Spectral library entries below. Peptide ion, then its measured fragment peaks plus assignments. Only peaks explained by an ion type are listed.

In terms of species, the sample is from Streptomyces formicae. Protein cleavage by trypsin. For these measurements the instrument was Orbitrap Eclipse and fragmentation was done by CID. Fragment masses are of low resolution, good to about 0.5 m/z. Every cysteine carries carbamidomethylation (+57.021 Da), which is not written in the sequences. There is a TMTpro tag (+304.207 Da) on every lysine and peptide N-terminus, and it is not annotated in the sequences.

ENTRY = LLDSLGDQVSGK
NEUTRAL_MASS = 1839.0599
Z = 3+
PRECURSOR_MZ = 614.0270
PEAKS
418.27   67 "b1+"
423.79   88 "b5++"
451.40   191 "y1+"
497.71   28 "y7++"
508.34   474 "y2+"
509.32   136 "y2+ isotope"
509.77   112 "b7++"
531.39   58 "b2+"
574.31   218 "b8++"
578.38   73 "y3-NH3+"
595.36   1000 "y3+"
596.36   516 "y3+ isotope"
623.37   410 "b9++"
646.42   59 "b3+"
667.34   414 "b10++"
686.85   91 "b11-H2O++ or b11-NH3++"
694.40   110 "y4+"
733.46   58 "b4+"
828.52   30 "b5-H2O+"
846.50   147 "b5+"
903.50   61 "b6+"
904.58   39 "b6+ isotope"
1018.53   33 "b7+"
1146.57   40 "b8+"
Confidence in the match: 99%

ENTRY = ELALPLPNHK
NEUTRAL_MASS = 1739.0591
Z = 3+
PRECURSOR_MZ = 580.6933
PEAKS
400.24   1000 "y4++"
414.76   58 "b5++"
451.36   314 "y1+"
452.28   47 "y1+ isotope"
505.32   369 "y6++"
574.85   130 "precursor-H2O+++"
588.36   139 "y2+"
618.43   268 "b3+"
619.42   80 "b3+ isotope"
645.31   144 "b9++"
731.55   686 "b4+"
732.40   232 "b4+ isotope"
799.47   280 "y4+"
800.49   92 "y4+ isotope"
941.62   643 "b6+"
942.64   219 "b6+ isotope"
Confidence in the match: 99%

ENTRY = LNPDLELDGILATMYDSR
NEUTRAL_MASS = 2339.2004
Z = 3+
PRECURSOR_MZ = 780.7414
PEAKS
262.11   112 "y2+"
377.12   107 "y3+"
493.76   145 "b6++"
522.25   55 "y4-H2O+"
532.31   90 "b2+"
540.25   432 "y4+"
541.27   134 "y4+ isotope"
550.31   166 "b7++"
607.82   46 "b8++"
636.29   383 "b9++"
671.28   236 "y5+"
693.32   1000 "b10++"
749.89   594 "b11++"
772.31   404 "y6+"
773.30   203 "y6+ isotope"
825.31   141 "y7-H2O+"
826.36   158 "y7-NH3+"
826.94   188 "b13-H2O++ or b13-NH3++"
835.94   345 "b13++"
843.39   411 "y7+"
844.35   250 "y7+ isotope"
857.50   61 "b5+"
891.93   272 "b14-H2O++"
938.45   126 "y8-H2O+"
956.43   235 "y8+"
982.94   167 "b15++"
986.53   136 "b6+"
987.58   89 "b6+ isotope"
1271.65   71 "b9+"
1272.65   61 "b9+ isotope"
1384.74   48 "b10+"
Confidence in the match: 99%